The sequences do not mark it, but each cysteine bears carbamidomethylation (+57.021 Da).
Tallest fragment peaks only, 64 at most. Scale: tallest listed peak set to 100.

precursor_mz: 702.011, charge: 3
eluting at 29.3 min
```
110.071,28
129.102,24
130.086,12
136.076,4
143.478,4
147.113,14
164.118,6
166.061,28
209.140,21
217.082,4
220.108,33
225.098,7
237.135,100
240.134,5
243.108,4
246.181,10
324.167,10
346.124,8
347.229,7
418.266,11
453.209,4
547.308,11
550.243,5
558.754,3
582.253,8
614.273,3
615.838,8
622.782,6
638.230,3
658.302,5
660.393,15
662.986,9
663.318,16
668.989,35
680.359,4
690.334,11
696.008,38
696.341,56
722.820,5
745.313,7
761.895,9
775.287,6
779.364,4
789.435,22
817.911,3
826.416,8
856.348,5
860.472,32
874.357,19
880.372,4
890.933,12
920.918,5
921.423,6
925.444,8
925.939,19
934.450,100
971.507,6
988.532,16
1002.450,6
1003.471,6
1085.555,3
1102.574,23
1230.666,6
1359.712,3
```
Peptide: VHSEEYEKNQAEIEATVK
Assignment confidence: 0.99
PTMs: none
Molecular formula: C90H142N24O34
Explained intensity: 86%
Cleavages seen: 17 of 17
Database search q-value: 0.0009
Protein: Mitotic chromosome and X-chromosome-associated protein mix-1 (mix-1, Q09591)
Protein positions: 762-779
Taxon: Caenorhabditis elegans
Measured neutral mass: 2103.011 Da
Residues whose order the peaks leave open: none
Annotation: imm. H = 110.071 | y1-18 = 129.102 | y1-17 = 130.086 | imm. Y = 136.076 | y1 = 147.113 | a2 = 209.140 | int SE = 217.082 | int HS = 225.098 | b2 = 237.135 | int NQ = 243.108 | y2 = 246.181 | b3 = 324.167 | int SEE = 346.124 | y3 = 347.229 | y4 = 418.266 | b4 = 453.209 | y5 = 547.308 | b9-17^2+ = 550.243 | b9^2+ = 558.754 | b5 = 582.253 | b10-17^2+ = 614.273 | y11^2+ = 615.838 | b10^2+ = 622.782 | b11^2+ = 658.302 | y6 = 660.393 | y17^3+ = 668.989 | y12^2+ = 680.359 | precursor-18^3+ = 696.008 | precursor-17^3+ = 696.341 | b12^2+ = 722.820 | b6 = 745.313 | y13^2+ = 761.895 | b13^2+ = 779.364 | y7 = 789.435 | y14^2+ = 826.416 | b7-18 = 856.348 | y8 = 860.472 | b7 = 874.357 | y15^2+ = 890.933 | b16-18^2+ = 920.918 | b16-18^2+ M+1 = 921.423 | y16-18^2+ = 925.444 | y16-17^2+ = 925.939 | y16^2+ = 934.450 | y9-17 = 971.507 | y9 = 988.532 | b8 = 1002.450 | y10-17 = 1085.555 | y10 = 1102.574 | y11 = 1230.666 | y12 = 1359.712

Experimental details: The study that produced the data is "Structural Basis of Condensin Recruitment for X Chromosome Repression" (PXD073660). Sampled organism(s): Caenorhabditis elegans. Experimental condition: treatment: BS3 cross-linking; dose: 0.5 mM BS3; extract: in-gel trypsin digest of cross-linked bands. Proteolytic enzyme: trypsin. Instrument used: Orbitrap Ascend.